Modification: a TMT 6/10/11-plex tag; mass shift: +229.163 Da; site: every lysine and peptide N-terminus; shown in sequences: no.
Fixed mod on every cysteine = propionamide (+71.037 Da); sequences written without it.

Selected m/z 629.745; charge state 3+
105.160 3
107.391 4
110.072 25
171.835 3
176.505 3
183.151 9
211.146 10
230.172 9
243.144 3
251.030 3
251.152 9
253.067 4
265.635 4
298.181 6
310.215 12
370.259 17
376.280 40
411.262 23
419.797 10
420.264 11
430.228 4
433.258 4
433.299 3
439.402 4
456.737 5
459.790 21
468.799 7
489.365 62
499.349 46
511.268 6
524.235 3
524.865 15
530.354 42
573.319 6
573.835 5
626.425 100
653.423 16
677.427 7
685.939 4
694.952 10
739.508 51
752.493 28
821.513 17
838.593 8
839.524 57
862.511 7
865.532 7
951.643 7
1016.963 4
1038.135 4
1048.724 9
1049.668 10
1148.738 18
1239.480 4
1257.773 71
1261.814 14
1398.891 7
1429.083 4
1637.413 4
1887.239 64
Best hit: GIVPGVSPLVLHIK
Match confidence: very strong
Other contenders: none
Formula: C84[13C]8H157N19[15N]2O20
Matched intensity: 69%
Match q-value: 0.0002
Protein's organism: Mus musculus
Order not fixed by the main ion series: G1-V3, P4-G5, P8-L9
Ions assigned: imm(H) 110.072; int. PL-CO 183.151; int. PL 211.146; cleaved tag 230.172; int. LH 251.152; int. SPL 298.181; int. IVP 310.215; y4^2 370.259; y1 376.280; y5^2 419.797; y2 489.365; b3 499.349; y7^2 524.865; y3 626.425; b5 653.423; y11-H2O^2 685.939; y11^2 694.952; y4 739.508; b6 752.493; b7-H2O 821.513; b7 839.524; y7 1048.724; b9 1049.668; b10 1148.738; b11 1261.814; b12 1398.891; prec 1887.239

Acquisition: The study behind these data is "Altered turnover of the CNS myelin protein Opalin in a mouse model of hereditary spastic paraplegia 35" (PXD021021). The sample was prepared from Mus musculus. Conditions of this sample: material: brain myelin; mixed conditions: wild type and FA2H knockout at 6, 13 and 17 months. Peptides were produced with trypsin as the protease. Which instrument? LTQ Orbitrap Velos. Note that fragments of known charge are reported as if singly charged.